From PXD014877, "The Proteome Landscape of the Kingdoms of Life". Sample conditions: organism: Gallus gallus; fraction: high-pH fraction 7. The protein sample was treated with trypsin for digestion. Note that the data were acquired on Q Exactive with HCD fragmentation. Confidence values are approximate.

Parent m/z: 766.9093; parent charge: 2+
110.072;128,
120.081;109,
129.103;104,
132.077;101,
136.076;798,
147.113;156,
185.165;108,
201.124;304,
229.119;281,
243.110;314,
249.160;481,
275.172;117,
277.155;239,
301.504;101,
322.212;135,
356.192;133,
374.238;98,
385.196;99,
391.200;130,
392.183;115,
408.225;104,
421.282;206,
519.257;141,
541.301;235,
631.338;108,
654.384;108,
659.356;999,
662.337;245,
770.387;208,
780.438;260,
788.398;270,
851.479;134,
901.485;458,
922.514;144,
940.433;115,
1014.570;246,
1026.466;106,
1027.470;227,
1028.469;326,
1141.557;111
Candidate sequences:
1. LYNQLLEPGMVQK - 99%
Theoretical neutral mass: 1531.8069 Da | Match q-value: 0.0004 | From protein: Xyloside xylosyltransferase 1 (XXYLT1, A0A3Q2TS11) | Organism: Gallus gallus | Precursor neutral mass: 1531.804 Da
Ions assigned:
110.072;128 unassigned,
120.081;109 unassigned,
129.103;104 y1-H2O,
132.077;101 unassigned,
136.076;798 Imm-Y,
147.113;156 y1,
185.165;108 unassigned,
201.124;304 unassigned,
229.119;281 unassigned,
243.110;314 NQ internal,
249.160;481 a2,
275.172;117 y2,
277.155;239 b2,
301.504;101 unassigned,
322.212;135 unassigned,
356.192;133 NQL internal,
374.238;98 y3,
385.196;99 unassigned,
391.200;130 b3,
392.183;115 unassigned,
408.225;104 unassigned,
421.282;206 unassigned,
519.257;141 b4,
541.301;235 unassigned,
631.338;108 unassigned,
654.384;108 unassigned,
659.356;999 y6,
662.337;245 unassigned,
770.387;208 y7-H2O,
780.438;260 unassigned,
788.398;270 y7,
851.479;134 unassigned,
901.485;458 y8,
922.514;144 unassigned,
940.433;115 unassigned,
1014.570;246 y9,
1026.466;106 unassigned,
1027.470;227 unassigned,
1028.469;326 unassigned,
1141.557;111 unassigned